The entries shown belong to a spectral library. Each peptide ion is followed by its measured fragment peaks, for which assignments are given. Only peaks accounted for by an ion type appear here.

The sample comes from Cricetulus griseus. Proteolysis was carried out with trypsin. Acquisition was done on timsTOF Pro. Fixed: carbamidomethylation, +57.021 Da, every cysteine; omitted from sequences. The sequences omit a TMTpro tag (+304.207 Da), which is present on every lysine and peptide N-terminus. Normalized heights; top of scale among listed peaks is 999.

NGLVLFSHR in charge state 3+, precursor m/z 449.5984
110.072 : 999 <H immonium>
120.081 : 493 <F immonium>
175.121 : 144 <y1>
295.147 : 34 <y2-NH3>
305.212 : 43 <intact tag>
312.176 : 10 <y2>
382.185 : 27 <y3-NH3>
391.259 : 11 <a1>
399.205 : 19 <y3>
419.258 : 167 <b1>
476.278 : 287 <b2>
546.277 : 110 <y4>
561.366 : 173 <a3>
589.359 : 124 <b3>
642.337 : 27 <y5-NH3>
659.358 : 67 <y5>
758.427 : 27 <y6>
Assignment confidence: 99%